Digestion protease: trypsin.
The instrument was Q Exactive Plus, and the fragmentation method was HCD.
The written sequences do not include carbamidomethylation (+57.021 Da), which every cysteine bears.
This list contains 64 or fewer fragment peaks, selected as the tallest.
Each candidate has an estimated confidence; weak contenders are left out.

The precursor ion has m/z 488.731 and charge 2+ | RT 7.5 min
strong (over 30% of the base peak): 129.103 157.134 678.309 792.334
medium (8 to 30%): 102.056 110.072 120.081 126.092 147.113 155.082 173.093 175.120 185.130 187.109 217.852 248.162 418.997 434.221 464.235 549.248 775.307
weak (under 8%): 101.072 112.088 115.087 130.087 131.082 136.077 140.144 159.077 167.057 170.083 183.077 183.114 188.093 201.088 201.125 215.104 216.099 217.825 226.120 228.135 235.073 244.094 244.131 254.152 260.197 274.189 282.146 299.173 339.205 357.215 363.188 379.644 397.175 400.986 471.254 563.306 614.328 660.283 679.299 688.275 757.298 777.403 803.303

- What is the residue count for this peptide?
  Residues: 8.

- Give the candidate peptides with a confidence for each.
  ALNEDCVR (confidence 99%)

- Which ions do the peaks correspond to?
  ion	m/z
a2	157.134
y6	792.334
y1	175.120
y3	434.221
y4	549.248
y6-NH3	775.307
b2	185.130
Imm-E	102.056
internal NE-CO	216.099
internal LN	228.135
b3-NH3	282.146
y2	274.189
b3	299.173
Imm-R-NH3	112.088
internal NE	244.094
y5-H2O	660.283

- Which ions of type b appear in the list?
  b2 and b3.